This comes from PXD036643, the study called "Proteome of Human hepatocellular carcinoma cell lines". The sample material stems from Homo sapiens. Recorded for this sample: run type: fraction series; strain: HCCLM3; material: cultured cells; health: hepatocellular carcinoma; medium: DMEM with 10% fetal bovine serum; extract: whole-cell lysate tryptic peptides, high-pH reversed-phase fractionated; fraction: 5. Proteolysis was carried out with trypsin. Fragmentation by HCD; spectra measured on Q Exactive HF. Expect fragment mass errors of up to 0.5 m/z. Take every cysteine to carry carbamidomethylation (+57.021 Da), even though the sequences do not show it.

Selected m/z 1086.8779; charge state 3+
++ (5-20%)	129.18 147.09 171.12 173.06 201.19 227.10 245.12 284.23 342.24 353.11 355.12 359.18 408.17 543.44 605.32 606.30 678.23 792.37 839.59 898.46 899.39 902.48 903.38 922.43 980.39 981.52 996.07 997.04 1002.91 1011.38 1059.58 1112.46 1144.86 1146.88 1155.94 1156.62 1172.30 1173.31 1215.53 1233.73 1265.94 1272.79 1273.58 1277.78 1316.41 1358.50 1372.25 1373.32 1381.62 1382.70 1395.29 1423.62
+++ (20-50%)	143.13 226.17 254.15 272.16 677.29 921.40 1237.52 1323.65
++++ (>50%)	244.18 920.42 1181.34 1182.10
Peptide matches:
1) GITVTAYSPLGSPDRPWAKPEDPSLLEDPK, carrying a sodium ion in place of a proton (+21.982 Da) at an undetermined site	40%
Fragment annotation:
129.18,y1-H2O
143.13,a2
147.09,y1
171.12,b2
226.17,y2-H2O
244.18,y2
254.15,b3-H2O
272.16,b3
342.24,y3-NH3
359.18,y3
543.44,b6
898.46,y8
899.39,y8+i
1172.30,b22-H2O^2
1181.34,b22^2
1233.73,y22^2
1358.50,y24^2
1381.62,b14
1382.70,b14+i